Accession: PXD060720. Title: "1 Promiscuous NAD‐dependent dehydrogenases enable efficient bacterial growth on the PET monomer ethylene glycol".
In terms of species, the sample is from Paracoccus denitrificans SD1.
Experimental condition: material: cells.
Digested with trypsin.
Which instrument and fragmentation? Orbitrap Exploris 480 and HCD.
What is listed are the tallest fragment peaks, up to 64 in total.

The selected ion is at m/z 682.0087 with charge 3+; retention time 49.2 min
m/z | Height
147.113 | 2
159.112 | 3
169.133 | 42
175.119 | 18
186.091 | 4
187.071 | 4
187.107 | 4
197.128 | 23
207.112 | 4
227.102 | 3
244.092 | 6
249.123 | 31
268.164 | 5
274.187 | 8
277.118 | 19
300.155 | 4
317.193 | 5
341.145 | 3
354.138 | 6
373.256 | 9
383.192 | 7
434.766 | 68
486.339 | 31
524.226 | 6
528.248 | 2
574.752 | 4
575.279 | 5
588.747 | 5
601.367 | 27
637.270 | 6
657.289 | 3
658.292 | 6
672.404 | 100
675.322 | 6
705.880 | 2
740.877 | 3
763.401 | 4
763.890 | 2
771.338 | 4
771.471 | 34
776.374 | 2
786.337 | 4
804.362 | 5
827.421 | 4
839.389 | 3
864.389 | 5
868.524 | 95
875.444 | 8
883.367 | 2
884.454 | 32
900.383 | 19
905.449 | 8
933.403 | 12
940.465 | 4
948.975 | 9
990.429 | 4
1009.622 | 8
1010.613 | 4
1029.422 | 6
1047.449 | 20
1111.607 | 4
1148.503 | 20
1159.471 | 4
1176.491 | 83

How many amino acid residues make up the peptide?
18 residues.

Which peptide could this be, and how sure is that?
FENQREEGGEPVADLVVR (prob. 0.99)

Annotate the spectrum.
169.13 = int PV-CO; 175.12 = y1; 187.07 = int EG; 197.13 = int PV; 227.10 = int EP; 244.09 = int EN; 249.12 = a2; 268.16 = int PVA; 274.19 = y2; 277.12 = b2; 300.16 = int ADL; 341.15 = int GGEP; 373.26 = y3; 383.19 = int GEPV; 434.77 = y8²⁺; 486.34 = y4; 524.23 = b9²⁺; 528.25 = int ENQR; 588.75 = b10²⁺; 601.37 = y5; 637.27 = b11²⁺; 658.29 = b5-NH3; 672.40 = y6; 675.32 = b5; 763.40 = y14²⁺; 771.47 = y7; 776.37 = a6; 804.36 = b6; 868.52 = y8; 875.44 = y16-H2O²⁺; 884.45 = y16²⁺; 933.40 = b7; 940.47 = y17-NH3²⁺; 948.98 = y17²⁺; 990.43 = b8; 1047.45 = b9; 1111.61 = y11; 1148.50 = a10; 1159.47 = b10-NH3; 1176.49 = b10

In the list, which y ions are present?
y1, y2, y3, y4, y5, y6, y7, y8, y11, y14, y16 and y17.

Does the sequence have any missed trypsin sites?
1, after R5.

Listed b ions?
b2, b5, b6, b7, b8, b9, b10 and b11.